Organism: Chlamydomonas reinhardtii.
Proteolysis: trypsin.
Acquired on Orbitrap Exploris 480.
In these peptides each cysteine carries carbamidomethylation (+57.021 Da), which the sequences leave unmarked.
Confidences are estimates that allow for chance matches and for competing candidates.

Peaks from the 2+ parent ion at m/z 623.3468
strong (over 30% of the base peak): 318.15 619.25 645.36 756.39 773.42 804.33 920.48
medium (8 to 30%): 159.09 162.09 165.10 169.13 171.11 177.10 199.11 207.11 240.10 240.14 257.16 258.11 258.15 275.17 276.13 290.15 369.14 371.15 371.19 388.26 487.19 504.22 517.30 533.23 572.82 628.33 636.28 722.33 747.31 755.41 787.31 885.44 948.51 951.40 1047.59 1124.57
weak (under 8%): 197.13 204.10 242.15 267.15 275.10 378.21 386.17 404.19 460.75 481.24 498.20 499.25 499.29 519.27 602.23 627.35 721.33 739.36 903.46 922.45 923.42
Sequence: TPVGDILNAFAK 0.90
Formula: C57H92N14O17
Calculated monoisotopic mass: 1244.6765 Da
Precursor mass error: +2.1 ppm
Explained intensity: 6%
Backbone bonds with an ion: 3 of 11
Source protein: Putative ABC transporter (CrMRP2, Q50JT7)
Position in protein: 896-907
Protein's organism: Chlamydomonas reinhardtii
Residues the ladder does not order: G4-K12
Peak identities: y9 = 948.51, y10 = 1047.59, b2 = 199.11, a2 = 171.11, y11++ = 572.82